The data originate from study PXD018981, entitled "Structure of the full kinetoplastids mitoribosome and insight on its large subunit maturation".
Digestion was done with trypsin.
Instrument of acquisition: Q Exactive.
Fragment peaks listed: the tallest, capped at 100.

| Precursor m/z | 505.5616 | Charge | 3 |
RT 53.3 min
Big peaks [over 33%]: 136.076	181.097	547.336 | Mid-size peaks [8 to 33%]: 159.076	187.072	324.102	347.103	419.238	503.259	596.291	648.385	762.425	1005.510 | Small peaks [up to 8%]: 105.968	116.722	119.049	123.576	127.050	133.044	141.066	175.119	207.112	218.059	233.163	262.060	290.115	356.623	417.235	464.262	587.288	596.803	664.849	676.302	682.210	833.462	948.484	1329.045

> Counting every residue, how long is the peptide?
Residues: 13.

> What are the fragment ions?
547.34 = y4; 648.39 = y5; 762.43 = y6; 833.46 = y7; 417.24 = y7 2+; 948.48 = y8; 1005.51 = y9; 503.26 = y9 2+; 596.29 = y11 2+; 676.30 = y12 2+; 324.10 = b2; 682.21 = b6; 587.29 = y11-H2O 2+; 159.08 = int(GE-CO); 187.07 = int(GE); 218.06 = int(C[+57.0215]G); 347.10 = int(C[+57.0215]GE); 133.04 = immonium C(cam); 136.08 = immonium Y

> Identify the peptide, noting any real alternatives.
YC[+57.0215]GEGDANTPFRK (confident, 99%)